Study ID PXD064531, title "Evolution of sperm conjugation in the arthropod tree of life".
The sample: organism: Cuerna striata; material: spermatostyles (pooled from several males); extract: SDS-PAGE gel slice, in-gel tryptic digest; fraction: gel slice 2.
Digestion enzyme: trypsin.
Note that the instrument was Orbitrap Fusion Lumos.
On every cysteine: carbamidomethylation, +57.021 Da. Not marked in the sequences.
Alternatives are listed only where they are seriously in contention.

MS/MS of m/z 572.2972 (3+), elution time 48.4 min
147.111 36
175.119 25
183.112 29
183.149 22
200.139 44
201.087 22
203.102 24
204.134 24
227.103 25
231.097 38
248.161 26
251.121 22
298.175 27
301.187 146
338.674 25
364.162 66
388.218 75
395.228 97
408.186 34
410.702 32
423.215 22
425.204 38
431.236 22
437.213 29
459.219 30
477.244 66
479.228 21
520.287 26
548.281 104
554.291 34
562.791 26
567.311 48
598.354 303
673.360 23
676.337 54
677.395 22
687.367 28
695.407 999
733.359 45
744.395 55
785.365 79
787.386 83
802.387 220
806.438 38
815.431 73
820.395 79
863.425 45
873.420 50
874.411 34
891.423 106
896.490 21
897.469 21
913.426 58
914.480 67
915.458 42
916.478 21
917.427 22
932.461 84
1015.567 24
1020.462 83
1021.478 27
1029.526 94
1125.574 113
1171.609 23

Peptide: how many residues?
Its length is 17 residues.

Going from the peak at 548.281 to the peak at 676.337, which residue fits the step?
Spacing 128.056 -> glutamine (Q), residue mass 128.059.

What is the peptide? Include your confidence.
1. PEHLAQGSAEPPLSPGK, probability 0.99

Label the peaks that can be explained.
y1 = 147.111, y2 = 204.134, y3 = 301.187, y4 = 388.218, y6 = 598.354, y7 = 695.407, b2 = 227.103, b3 = 364.162, b4 = 477.244, b5 = 548.281, b6 = 676.337, b6^2+ = 338.674, b7 = 733.359, b8 = 820.395, b8^2+ = 410.702, b9 = 891.423, b10 = 1020.462, y7-18 = 677.395, y8-18 = 806.438, b8-18 = 802.387, b9-18 = 873.420, b9-17 = 874.411, b9-18^2+ = 437.213, a5 = 520.287, AE internal = 201.087, PLS internal = 298.175, PPLS internal = 395.228

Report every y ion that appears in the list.
y1, y2, y3, y4, y6 and y7.

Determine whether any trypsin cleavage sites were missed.
The peptide contains none.

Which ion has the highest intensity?
Ion y7 is the peak at m/z 695.407: the last 7 residues (PPLSPGK), charge 1+.

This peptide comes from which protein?
Glutathione transferase (g.25511, A0A1B6F9D4, Cuerna arida), residues 2 to 18; the same sequence is also encoded elsewhere (other genes: 1).